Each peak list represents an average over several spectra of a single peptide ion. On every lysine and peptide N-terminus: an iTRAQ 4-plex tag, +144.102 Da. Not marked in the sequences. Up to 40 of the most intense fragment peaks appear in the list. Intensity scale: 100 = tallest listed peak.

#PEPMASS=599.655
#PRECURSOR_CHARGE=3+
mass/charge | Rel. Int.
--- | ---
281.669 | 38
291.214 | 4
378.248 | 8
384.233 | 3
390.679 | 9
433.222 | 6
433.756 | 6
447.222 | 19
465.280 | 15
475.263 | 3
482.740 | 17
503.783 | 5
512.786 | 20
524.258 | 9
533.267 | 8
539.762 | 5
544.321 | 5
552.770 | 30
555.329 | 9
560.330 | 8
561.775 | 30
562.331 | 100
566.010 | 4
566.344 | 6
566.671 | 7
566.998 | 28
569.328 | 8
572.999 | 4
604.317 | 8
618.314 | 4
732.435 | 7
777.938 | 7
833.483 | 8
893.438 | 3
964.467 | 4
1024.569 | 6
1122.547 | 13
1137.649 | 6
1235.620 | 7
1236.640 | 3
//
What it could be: {"PS(ph)RTNLATGLPSSK": "70%", "PSRT(ph)NLATGLPSSK": "30%"}
Same sequence; the site is what is uncertain.
Peak assignments for the leading candidate: y_4 (562.331), y_4^2 (281.669), b_9^2 (561.775), b_9-18^2 (552.770), prec-98^3 (566.998), b_9-98^2 (512.786), b_6^2 (447.222), b_7^2 (482.740), y_3 (465.280), b_9 (1122.547), b_8-18^2 (524.258), b_5^2 (390.679), b_10-98^2 (569.328), b_8^2 (533.267), y_2 (378.248), y_7 (833.483), b_10 (1235.620), y_6 (732.435), b_10-98 (1137.649), b_7-98^2 (433.756), b_9-98 (1024.569), y_4-18 (544.321), b_10^2 (618.314), b_7 (964.467), y_1 (291.214), b_6 (893.438), b_10 isotope (1236.640)

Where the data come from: The sample material stems from Mus musculus. Fragmentation method: HCD.